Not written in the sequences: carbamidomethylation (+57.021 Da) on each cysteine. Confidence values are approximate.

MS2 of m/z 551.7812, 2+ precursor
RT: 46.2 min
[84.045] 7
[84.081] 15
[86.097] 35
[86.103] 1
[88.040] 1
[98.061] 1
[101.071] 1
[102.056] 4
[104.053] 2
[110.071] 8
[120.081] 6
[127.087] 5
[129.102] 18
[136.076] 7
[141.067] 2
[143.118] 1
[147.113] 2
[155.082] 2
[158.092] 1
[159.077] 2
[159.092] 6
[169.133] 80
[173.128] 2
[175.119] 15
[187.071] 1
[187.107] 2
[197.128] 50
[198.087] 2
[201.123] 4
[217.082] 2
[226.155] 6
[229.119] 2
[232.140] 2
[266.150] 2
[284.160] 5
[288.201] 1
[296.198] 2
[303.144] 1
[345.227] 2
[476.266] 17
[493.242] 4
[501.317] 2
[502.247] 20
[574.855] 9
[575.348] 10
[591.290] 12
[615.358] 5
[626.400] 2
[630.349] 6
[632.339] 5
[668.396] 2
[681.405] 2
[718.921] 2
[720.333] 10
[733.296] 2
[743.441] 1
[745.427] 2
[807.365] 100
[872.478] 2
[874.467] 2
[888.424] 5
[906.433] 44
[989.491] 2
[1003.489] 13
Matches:
- VPVSEDMLGR - almost certain, 99%
Mods: none
Monoisotopic mass: 1101.5488 Da
Precursor mass error: -0.9 ppm
Backbone bonds with an ion: 9 of 9
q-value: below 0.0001
Taxon: Dreissena polymorpha
Order not fixed by the main ion series: none
Interpreted peaks: 84.045 -> imm(E-18) | 86.097 -> imm(L/I) | 88.040 -> imm(D) | 102.056 -> imm(E) | 104.053 -> imm(M) | 158.092 -> y1-17 | 169.133 -> a2 | 175.119 -> y1 | 187.107 -> int VS | 197.128 -> b2 | 217.082 -> int SE | 232.140 -> y2 | 266.150 -> int PVS-18 | 284.160 -> int PVS | 296.198 -> b3 | 345.227 -> y3 | 476.266 -> y4 | 493.242 -> y9-18^2+ | 502.247 -> y9^2+ | 591.290 -> y5 | 720.333 -> y6 | 807.365 -> y7 | 888.424 -> y8-18 | 906.433 -> y8 | 1003.489 -> y9

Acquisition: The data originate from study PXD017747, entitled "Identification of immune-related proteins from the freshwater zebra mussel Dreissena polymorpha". Species of origin: Dreissena polymorpha. Digestion of the proteins employed trypsin. The instrument in this experiment was Q Exactive HF.